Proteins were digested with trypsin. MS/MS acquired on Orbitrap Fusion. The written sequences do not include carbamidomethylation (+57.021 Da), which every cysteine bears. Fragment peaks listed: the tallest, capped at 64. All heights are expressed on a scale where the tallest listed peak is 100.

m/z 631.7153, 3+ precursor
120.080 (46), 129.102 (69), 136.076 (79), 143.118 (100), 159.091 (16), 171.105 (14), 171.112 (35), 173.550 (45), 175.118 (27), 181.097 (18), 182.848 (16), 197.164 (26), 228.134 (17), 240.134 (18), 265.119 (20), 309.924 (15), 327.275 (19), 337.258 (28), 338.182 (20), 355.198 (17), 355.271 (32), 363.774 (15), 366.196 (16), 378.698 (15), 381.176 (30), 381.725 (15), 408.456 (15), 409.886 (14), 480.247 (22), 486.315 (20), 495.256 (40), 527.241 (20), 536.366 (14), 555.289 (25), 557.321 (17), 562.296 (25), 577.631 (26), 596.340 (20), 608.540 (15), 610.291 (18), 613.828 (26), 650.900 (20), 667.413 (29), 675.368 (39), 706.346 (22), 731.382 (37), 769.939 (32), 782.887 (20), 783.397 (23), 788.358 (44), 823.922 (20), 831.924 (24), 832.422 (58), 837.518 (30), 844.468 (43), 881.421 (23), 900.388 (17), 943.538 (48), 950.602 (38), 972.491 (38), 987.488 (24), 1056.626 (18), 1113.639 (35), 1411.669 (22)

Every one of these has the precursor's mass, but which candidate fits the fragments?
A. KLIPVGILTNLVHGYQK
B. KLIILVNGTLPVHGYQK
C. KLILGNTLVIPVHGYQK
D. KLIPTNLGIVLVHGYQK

D
Matched b and y ions stand at 6 for A, 5 for B, 5 for C and 13 for D.

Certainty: high
Peak assignments:
495.256  y4
731.382  y6 +VH
366.196  y6(2+)
844.468  y7 +L
943.538  y8 +V
1056.626  y9 +I
1113.639  y10 +G
557.321  y10(2+)
769.939  y14(2+)
355.271  b3 +KLI
667.413  b6 +PTN
837.518  b8 +LG
950.602  b9 +I
129.102  y1-18
337.258  b3-18
327.275  a3
596.340  internal PTNLGI
136.076  Y immonium